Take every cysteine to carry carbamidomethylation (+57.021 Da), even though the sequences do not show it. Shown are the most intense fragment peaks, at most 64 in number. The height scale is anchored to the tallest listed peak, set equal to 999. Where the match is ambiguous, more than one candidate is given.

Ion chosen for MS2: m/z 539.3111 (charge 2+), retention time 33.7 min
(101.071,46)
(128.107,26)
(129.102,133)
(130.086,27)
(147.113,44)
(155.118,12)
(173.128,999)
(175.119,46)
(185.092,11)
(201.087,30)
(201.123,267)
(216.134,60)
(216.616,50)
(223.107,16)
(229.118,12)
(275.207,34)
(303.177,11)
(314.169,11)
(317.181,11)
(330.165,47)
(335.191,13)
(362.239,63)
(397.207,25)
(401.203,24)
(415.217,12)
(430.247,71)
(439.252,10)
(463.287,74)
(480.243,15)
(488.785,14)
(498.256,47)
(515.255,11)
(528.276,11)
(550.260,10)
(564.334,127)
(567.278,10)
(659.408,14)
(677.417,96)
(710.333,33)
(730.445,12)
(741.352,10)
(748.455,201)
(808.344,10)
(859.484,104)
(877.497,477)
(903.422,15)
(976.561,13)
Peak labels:
129.102 y1-18
130.086 y1-17
147.113 y1
173.128 a2
201.087 int(EA)
201.123 b2
216.134 int(SK)
229.118 int(VE)
275.207 y2
314.169 int(EAL)
317.181 int(TSK)
330.165 b3
362.239 y3
401.203 b4
415.217 int(EALT)
430.247 y8-18^2
439.252 y8^2
463.287 y4
488.785 y9^2
564.334 y5
659.408 y6-18
677.417 y6
730.445 y7-18
748.455 y7
859.484 y8-18
877.497 y8
976.561 y9
Leading candidate: TVEALTTSKK, 99%
Modifications: none | Precursor error: -0.1 ppm | Bond coverage: 9 of 9 | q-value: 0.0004 | Precursor neutral mass: 1076.608 Da | Order not fixed by the main ion series: none

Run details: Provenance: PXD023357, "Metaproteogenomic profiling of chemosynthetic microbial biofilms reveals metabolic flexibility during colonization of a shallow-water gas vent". The sample: organism: microbial mat metagenome (Epsilon- and Gammaproteobacteria); material: filamentous microbial biofilm; setting: shallow-water marine gas vent, about 3 m depth; extract: total protein, Laemmli buffer and urea, in-gel trypsin digest; method: label-free nanoLC-MS/MS, C18, Q Exactive HF, data-dependent acquisition. enzyme=trypsin.